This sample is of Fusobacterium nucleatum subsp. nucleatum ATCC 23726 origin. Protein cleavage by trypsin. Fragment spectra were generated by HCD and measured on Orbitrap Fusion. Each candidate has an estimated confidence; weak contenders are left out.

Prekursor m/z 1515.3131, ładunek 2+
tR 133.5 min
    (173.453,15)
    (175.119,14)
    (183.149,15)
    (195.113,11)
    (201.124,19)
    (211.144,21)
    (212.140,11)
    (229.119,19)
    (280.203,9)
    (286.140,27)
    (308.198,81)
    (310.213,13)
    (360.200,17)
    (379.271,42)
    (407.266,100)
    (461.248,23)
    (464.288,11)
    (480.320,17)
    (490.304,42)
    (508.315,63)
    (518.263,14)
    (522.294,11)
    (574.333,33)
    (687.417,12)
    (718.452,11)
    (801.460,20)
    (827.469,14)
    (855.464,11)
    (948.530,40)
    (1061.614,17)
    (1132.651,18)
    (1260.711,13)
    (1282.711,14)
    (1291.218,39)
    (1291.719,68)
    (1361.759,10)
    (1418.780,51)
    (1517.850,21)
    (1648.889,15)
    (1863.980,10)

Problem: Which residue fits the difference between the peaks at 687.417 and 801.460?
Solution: For a gap of 114.043, the match is asparagine (N), with residue mass 114.043.

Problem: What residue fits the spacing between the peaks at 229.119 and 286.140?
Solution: The residue matching the gap of 57.021 is glycine (G), residue mass 57.021.

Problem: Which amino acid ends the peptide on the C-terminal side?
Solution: Arginine, i.e. R.

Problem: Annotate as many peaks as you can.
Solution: 175.119 (y1 +R) | 360.200 (y3 +GQ) | 461.248 (y4 +T) | 574.333 (y5 +L) | 687.417 (y6 +I) | 801.460 (y7 +N) | 948.530 (y8 +F) | 1061.614 (y9 +I) | 1132.651 (y10 +A) | 1260.711 (y11 +Q) | 1361.759 (y12 +T) | 1418.780 (y13 +G) | 1517.850 (y14 +V) | 1648.889 (y15 +M) | 1863.980 (y17 +SQ) | 1291.218 (y24^2) | 229.119 (b2 +DL) | 286.140 (b3 +G) | 855.464 (b8) | 1282.711 (y24-NH3^2) | 201.124 (a2) | 827.469 (a8) | 183.149 (int. PL-CO) | 195.113 (int. PP) | 211.144 (int. PL) | 308.198 (int. PPL) | 310.213 (int. PLV) | 407.266 (int. PPLV) | 508.315 (int. PPLVT) | 1291.719 (y24^2 M+1)

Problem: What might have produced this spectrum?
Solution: DLGYPPLVTPLSQMVGTQAIFNILTGQR
Certainty: 0.99
Alternatives: n/a

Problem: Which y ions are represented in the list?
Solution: y1, y3, y4, y5, y6, y7, y8, y9, y10, y11, y12, y13, y14, y15, y17 and y24.